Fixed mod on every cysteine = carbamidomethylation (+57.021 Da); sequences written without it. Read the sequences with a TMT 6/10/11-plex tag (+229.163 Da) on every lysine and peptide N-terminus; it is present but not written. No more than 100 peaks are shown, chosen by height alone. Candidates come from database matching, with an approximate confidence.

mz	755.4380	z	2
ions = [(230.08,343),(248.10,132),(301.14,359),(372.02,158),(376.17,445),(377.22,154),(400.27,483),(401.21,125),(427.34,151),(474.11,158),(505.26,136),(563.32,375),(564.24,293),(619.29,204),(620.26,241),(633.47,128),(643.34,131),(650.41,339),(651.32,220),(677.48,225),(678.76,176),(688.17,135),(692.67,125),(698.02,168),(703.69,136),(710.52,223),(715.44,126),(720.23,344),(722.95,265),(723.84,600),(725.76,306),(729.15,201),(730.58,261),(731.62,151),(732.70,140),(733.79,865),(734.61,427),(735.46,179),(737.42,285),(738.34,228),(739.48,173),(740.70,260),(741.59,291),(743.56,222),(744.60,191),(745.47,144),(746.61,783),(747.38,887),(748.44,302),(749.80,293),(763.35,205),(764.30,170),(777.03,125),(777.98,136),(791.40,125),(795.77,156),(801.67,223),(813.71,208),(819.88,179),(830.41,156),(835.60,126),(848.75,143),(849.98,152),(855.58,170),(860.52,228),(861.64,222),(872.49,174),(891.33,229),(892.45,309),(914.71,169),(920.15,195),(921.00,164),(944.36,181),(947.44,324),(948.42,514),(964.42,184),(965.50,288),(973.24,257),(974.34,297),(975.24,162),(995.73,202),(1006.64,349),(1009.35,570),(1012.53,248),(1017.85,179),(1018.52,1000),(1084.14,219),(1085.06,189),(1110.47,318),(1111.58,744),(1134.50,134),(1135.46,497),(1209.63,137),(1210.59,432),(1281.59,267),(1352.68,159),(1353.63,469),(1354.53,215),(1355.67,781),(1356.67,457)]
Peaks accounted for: 301.14 b1+, 376.17 y1+, 377.22 y1+ 13C, 400.27 b2+, 401.21 b2+ 13C, 505.26 y2+, 563.32 b3+, 619.29 y3+, 650.41 b4+, 746.61 precursor-H2O++, 747.38 y4+, 748.44 y4+ 13C, 763.35 b5+, 860.52 y5+, 947.44 y6+, 1110.47 y7+, 1134.50 b8+, 1209.63 y8+
Putative IDs:
* AVYSIQNEK, probability 99%
Modifications: only the fixed ones
Elemental formula: C62[13C]8H114N14[15N]2O20
Calculated mass: 1508.8604 Da
Precursor mass error: +0.7 ppm
Intensity explained: 22%
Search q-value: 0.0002
Protein: Phospholipid scramblase 4 (PLSCR4, Q9NRQ2)
Organism: Homo sapiens
Measured neutral mass: 1508.861 Da

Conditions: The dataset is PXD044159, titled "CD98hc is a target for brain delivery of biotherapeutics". Organism of origin: Homo sapiens. The enzyme used for digestion was trypsin. Data were collected with CID fragmentation on Orbitrap Fusion. Fragment masses are of low resolution, good to about 0.5 m/z.